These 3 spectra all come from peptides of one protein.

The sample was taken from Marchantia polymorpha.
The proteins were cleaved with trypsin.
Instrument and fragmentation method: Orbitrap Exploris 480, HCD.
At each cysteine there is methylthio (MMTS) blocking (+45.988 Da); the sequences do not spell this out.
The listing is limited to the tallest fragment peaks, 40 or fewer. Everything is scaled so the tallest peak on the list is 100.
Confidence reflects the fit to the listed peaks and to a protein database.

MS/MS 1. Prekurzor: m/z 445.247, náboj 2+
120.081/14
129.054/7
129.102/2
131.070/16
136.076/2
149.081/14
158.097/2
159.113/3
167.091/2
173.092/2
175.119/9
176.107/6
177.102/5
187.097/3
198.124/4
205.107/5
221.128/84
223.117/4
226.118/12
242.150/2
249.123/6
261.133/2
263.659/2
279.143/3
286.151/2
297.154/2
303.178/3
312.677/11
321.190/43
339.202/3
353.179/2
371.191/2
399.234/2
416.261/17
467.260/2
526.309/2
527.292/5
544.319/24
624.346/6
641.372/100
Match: TFPQLQR [confident]
Assigned peaks:
mz,ion
120.08,imm(F)
175.12,y1
198.12,internal-PQ-CO
221.13,a2
226.12,internal-PQ
242.15,internal-QL
249.12,b2
286.15,y2-NH3
303.18,y2
312.68,y5-NH3++
321.19,y5++
339.20,internal-PQL
399.23,y3-NH3
416.26,y3
467.26,internal-PQLQ
526.31,y4-H2O
527.29,y4-NH3
544.32,y4
624.35,y5-NH3
641.37,y5

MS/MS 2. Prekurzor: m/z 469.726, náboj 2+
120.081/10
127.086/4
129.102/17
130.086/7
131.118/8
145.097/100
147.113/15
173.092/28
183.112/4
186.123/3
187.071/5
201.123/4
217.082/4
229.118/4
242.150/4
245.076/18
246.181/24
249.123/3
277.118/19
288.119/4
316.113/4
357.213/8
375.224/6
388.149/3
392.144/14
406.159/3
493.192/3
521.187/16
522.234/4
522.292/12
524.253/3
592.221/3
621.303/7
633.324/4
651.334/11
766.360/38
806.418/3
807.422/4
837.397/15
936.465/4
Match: TADEFEVK [confident]
Assigned peaks:
mz,ion
120.08,imm(F)
129.10,y1-H2O
130.09,y1-NH3
145.10,a2
147.11,y1
173.09,b2
187.07,internal-AD
201.12,internal-EV-CO
217.08,internal-DE-CO
229.12,internal-EV
245.08,internal-DE
246.18,y2
249.12,internal-EF-CO
277.12,internal-EF
288.12,b3
316.11,internal-ADE
357.21,y3-H2O
375.22,y3
388.15,internal-EFE-H2O
392.14,internal-DEF
406.16,internal-EFE
521.19,internal-DEFE
522.29,y4
633.32,y5-H2O
651.33,y5
766.36,y6
837.40,y7

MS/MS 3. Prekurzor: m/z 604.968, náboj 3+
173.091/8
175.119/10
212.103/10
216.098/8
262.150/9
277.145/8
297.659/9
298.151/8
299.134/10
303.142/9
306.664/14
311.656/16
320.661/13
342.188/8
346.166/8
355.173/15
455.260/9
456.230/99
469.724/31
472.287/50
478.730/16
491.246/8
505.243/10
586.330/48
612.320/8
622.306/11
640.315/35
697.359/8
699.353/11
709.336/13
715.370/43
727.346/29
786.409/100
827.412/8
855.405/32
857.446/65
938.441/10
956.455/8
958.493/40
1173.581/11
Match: RGQNPSSQTAAENPLSR [confident]
Assigned peaks:
mz,ion
173.09,internal-TA
175.12,y1
212.10,internal-NP
216.10,internal-SQ
262.15,y2
277.15,b5++
299.13,internal-NPS
311.66,b6-H2O++
320.66,b6++
342.19,b3
355.17,b7-H2O++
455.26,y4-NH3
456.23,b4
469.72,b9-H2O++
472.29,y4
478.73,b9++
505.24,b10-H2O++
586.33,y5
612.32,a6
622.31,b6-H2O
640.32,b6
697.36,y6-H2O
699.35,a7
709.34,b7-H2O
715.37,y6
727.35,b7
786.41,y7
827.41,a8
855.41,b8
857.45,y8
938.44,b9-H2O
956.46,b9
958.49,y9
1173.58,y11

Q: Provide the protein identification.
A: COP1-interacting protein 7 (AXG93_3544s1010, A0A176VPS5).